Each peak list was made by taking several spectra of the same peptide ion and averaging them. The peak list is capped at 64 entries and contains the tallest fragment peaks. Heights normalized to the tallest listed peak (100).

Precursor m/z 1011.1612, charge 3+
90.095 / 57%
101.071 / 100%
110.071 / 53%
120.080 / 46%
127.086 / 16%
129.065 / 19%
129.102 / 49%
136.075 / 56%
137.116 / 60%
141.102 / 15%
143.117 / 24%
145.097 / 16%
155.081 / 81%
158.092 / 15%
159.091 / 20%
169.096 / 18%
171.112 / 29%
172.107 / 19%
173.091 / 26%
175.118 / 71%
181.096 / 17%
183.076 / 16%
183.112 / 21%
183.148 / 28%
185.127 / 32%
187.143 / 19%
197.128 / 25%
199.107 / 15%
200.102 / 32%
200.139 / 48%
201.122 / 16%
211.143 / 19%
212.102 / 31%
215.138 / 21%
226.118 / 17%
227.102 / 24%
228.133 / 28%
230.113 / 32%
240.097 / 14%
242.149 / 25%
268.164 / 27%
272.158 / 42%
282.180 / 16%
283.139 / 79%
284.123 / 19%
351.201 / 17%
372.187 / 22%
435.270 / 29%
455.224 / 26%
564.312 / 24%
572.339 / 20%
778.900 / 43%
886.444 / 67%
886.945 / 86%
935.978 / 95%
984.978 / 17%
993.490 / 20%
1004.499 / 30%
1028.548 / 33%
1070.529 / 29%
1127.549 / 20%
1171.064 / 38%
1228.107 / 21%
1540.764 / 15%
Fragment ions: y1 (175.118); y3 (435.270); y4 (564.312); y12 2+ (778.900); y14 2+ (886.444); y15 2+ (935.978); y16 2+ (993.490); b2 (173.091); b4 (372.187); y1-NH3 (158.092); y8-NH3 (1028.548); y16-NH3 2+ (984.978); y19-H2O 2+ (1171.064); b2-H2O (155.081); b3-H2O (283.139); b3-NH3 (284.123); b5-H2O (455.224); a2 (145.097); immonium Q (101.071); immonium F (120.080); immonium W (159.091); y14 2+ M+1 (886.945)
Proposed sequence: ATQATLSNAM(cam)DVSQPNNWPRVEELFR
Match confidence: strong
Calculated monoisotopic mass: 3030.4618 Da
Cleavages seen: 9 of 25
Organism: Escherichia coli

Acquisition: Organism: Escherichia coli. Ions fragmented via HCD.